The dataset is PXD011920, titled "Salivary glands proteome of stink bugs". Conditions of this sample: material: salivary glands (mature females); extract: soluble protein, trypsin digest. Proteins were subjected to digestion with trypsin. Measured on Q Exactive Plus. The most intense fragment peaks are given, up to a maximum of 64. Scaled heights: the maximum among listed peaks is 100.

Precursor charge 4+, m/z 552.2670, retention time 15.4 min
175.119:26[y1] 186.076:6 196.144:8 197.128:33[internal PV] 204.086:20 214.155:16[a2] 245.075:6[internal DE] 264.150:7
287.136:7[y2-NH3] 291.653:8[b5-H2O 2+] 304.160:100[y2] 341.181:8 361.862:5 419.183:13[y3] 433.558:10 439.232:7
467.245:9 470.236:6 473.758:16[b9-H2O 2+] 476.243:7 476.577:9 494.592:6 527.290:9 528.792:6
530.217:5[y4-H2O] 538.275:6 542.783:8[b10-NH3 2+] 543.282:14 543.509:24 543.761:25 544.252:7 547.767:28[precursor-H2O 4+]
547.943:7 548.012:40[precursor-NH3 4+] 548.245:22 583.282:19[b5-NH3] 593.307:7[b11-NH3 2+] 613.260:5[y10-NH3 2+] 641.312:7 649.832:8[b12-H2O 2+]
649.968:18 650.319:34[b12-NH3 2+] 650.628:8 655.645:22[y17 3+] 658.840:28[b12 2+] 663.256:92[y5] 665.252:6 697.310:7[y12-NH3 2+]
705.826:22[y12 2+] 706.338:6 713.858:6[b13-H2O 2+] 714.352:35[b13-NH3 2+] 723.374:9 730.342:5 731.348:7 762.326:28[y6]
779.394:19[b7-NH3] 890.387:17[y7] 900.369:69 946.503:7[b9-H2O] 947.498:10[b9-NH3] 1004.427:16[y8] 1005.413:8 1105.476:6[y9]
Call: QISDRPVPAHTNQVDEDER
Confidence: very strong, 99%
Other candidates: n/a
PTMs: none; Chemical formula: C90H144N30O35; Intensity explained: 65%; Cleavages seen: 10 of 18; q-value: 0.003; Observed mass: 2205.039 Da